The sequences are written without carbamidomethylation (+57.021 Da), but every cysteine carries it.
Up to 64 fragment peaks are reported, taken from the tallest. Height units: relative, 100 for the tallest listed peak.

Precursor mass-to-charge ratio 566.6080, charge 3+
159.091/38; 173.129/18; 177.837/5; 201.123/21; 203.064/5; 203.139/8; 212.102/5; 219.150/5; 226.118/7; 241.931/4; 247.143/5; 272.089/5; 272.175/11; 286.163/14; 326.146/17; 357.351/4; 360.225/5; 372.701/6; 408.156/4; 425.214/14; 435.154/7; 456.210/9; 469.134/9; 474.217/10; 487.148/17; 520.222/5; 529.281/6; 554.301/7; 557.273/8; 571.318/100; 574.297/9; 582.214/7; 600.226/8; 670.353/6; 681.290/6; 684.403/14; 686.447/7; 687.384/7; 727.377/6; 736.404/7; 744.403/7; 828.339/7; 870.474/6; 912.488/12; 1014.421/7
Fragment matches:
159.091	imm. W
203.064	b2
212.102	internal PN
219.150	internal FV-CO
247.143	internal FV
272.089	b3-H2O
286.163	y5++
326.146	internal PNN
360.225	y3
425.214	internal PNNV
435.154	b4-H2O
554.301	y5-NH3
571.318	y5
582.214	b5-H2O
600.226	b5
681.290	b6-H2O
684.403	y6
828.339	b7
870.474	y7
1014.421	b8
First choice: N[Deamidated]SSYFVEWIPNNVK
Conf.: good, 90%
Share of listed intensity explained: 57%
Bond coverage: 6 of 13
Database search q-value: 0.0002

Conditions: The specimen is from Cricetulus griseus. Recorded for this sample: strain: CHO-K1 (monoclonal antibody producing); material: cells; medium: SFM-II; treatment: 37 °C (no shift). Enzymatic digestion was performed using trypsin. Fragmentation was carried out by HCD, with Orbitrap Eclipse as the instrument.